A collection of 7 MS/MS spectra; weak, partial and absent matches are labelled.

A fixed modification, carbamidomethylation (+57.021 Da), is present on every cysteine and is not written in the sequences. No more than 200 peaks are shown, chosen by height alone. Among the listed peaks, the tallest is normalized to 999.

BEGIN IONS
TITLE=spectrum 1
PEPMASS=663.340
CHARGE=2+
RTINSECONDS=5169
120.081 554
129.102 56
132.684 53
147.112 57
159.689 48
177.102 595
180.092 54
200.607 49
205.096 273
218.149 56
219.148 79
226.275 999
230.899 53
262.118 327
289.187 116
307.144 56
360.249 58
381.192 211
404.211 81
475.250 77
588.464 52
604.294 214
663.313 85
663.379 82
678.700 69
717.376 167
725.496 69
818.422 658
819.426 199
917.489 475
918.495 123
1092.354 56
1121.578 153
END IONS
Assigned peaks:
y1 147.112
y2 218.149
y3 289.187
y4 404.211
y5 475.250
y6 604.294
y7 717.376
y8 818.422
y9 917.489
y11 1121.578
b2 205.096
b3 262.118
y1-H2O 129.102
a2 177.102
imm(F) 120.081
y8 13C 819.426
y9 13C 918.495
Proposed sequence: GFGFVTLEAN[Deamidated]AAK
P(correct): 0.98
Bond coverage: 11 of 12
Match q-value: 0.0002

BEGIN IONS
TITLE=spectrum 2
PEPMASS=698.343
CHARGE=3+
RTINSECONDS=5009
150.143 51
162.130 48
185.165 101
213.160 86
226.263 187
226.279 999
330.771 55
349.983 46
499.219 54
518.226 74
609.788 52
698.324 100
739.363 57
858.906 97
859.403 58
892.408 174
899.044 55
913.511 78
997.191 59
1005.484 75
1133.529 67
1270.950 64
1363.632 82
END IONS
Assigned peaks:
y7 892.408
y8 1005.484
y9 1133.529
y11 1363.632
b2 213.160
y14-NH3++ 858.906
a2 185.165
internal-LM[Oxidation]QE 518.226
y14-NH3++ 13C 859.403
Proposed sequence: VLM[Oxidation]QELETQLGHGW[Trp->Kynurenin]FER
P(correct): 0.35

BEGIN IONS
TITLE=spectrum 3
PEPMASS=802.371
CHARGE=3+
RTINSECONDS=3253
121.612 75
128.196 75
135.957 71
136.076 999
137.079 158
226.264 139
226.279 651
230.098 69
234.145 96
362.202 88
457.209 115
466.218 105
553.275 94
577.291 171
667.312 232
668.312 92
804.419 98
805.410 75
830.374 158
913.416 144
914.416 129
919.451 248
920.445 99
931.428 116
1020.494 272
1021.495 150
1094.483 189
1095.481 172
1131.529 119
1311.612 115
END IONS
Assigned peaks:
y2 234.145
y3 362.202
y5 577.291
y7 804.419
y8 919.451
y9 1020.494
y11 1311.612
b5 553.275
b6 667.312
b7 830.374
b8 931.428
b8++ 466.218
b9 1094.483
y10-NH3 1131.529
b8-H2O 913.416
b8-H2O++ 457.209
imm(Y) 136.076
imm(Y) 13C 137.079
b6 13C 668.312
b8-H2O 13C 914.416
y9 13C 1021.495
b9 13C 1095.481
Proposed sequence: HSITNNYTYYQTN[Deamidated]NLSQQSK
P(correct): 0.85
Other possibilities: HSITNNYTYYQTNN[Deamidated]LSQQSK (0.15)
The fragments leave the site open.
Bond coverage: 11 of 19
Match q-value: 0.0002

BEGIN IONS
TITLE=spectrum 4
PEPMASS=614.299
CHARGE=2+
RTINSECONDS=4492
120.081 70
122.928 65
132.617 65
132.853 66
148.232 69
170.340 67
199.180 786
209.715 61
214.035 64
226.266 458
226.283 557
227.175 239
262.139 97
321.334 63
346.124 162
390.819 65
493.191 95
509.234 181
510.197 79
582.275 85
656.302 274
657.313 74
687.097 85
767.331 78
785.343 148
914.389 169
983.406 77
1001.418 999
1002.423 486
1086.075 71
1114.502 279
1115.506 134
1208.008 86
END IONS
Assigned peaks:
y2 262.139
y4 509.234
y5 656.302
y6 785.343
y7 914.389
y8 1001.418
y9 1114.502
b2 227.175
y6-H2O 767.331
y8-H2O 983.406
a2 199.180
internal-SEE 346.124
internal-SEEF 493.191
internal-FGW[Trp->Kynurenin]D 510.197
imm(F) 120.081
y8 13C 1002.423
y9 13C 1115.506
Proposed sequence: ILSEEFGW[Trp->Kynurenin]DK
P(correct): 0.90
Bond coverage: 7 of 9
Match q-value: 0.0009

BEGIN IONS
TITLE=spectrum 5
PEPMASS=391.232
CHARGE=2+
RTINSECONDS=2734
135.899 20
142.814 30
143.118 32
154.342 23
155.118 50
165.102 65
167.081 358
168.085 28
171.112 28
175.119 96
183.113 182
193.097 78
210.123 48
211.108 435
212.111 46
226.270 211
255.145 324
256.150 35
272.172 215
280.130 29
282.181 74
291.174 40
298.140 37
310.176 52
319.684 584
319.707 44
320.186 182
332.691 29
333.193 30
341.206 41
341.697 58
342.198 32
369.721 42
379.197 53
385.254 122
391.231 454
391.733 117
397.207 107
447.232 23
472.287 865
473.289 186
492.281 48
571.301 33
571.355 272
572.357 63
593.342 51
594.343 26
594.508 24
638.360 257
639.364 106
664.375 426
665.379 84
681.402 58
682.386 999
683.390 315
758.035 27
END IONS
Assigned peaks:
y1 175.119
y3 385.254
y4 472.287
y5 571.355
y6 682.386
y6++ 341.697
b2 211.108
b3 310.176
b4 397.207
y6-H2O 664.375
y6-H2O++ 332.691
b2-H2O 193.097
b4-H2O 379.197
a2 183.113
a3 282.181
p++ 391.231
internal-Q[Ammonia-loss]VS-H2O 280.130
internal-Q[Ammonia-loss]VS 298.140
b2 13C 212.111
y6++ 13C 342.198
p++ 13C 391.733
y4 13C 473.289
y5 13C 572.357
y6-H2O 13C 665.379
y6 13C 683.390
Proposed sequence: VQ[Ammonia-loss]VSPLR
P(correct): 0.40
Other possibilities: VQ[Ammonia-loss]VSLPR (0.35)
The order of two neighbouring residues is in doubt.

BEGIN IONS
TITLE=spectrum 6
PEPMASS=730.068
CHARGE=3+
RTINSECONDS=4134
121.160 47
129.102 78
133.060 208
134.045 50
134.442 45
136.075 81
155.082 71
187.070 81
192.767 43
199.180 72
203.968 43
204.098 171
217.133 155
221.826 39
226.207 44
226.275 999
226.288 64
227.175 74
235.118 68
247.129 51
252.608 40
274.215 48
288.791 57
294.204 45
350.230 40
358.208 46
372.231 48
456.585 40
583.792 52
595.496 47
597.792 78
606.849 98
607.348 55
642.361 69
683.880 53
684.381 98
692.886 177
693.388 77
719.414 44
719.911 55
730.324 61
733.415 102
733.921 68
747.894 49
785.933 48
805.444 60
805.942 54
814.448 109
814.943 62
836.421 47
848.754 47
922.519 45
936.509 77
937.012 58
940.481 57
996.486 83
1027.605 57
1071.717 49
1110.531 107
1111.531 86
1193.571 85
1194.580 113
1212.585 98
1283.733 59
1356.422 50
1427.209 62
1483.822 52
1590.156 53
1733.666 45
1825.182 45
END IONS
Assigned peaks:
y1 133.060
y2 204.098
b7++ 372.231
b10 1027.605
b12++ 606.849
b13 1283.733
b13++ 642.361
b14++ 692.886
b15 1483.822
b16++ 785.933
b17++ 814.448
b19++ 936.509
y2-NH3 187.070
b14-H2O++ 683.880
b14-NH3++ 684.381
b15-H2O++ 733.415
b17-H2O++ 805.444
b12++ 13C 607.348
b14++ 13C 693.388
b15-H2O++ 13C 733.921
b17-H2O++ 13C 805.942
b17++ 13C 814.943
b19++ 13C 937.012
Proposed sequence: ALKPHPVVNANAATVSGPFLAN
P(correct): 0.99
Bond coverage: 11 of 21
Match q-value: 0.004

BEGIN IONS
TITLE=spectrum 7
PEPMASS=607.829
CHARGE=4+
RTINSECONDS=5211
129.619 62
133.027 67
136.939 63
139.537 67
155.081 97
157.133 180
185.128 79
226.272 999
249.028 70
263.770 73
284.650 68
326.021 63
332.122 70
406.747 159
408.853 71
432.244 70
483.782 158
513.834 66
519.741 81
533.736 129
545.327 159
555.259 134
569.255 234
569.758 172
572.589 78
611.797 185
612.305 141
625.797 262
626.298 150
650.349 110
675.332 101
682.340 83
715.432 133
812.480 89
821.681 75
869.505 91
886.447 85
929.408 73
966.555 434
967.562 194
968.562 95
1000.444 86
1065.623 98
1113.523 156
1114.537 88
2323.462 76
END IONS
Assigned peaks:
y4 432.244
y5 545.327
y7 715.432
y8 812.480
y8++ 406.747
y9 869.505
y10 966.555
y10++ 483.782
y11 1065.623
b2 185.128
b10 1113.523
b11++ 625.797
b12++ 682.340
a2 157.133
b11++ 13C 626.298
y10 13C 967.562
y10 13C2 968.562
Proposed sequence: IADW[Trp->Kynurenin]SHITNAHLVPGPGIIDGLK
P(correct): 0.30

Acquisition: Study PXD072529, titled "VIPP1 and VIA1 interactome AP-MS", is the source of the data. The study covers Synechocystis sp. PCC 6803 and Chlamydomonas reinhardtii. Recorded for this sample: extract: co-immunoprecipitation eluate, in-gel trypsin digest. Protein digestion was performed with trypsin. Spectra were acquired by HCD fragmentation.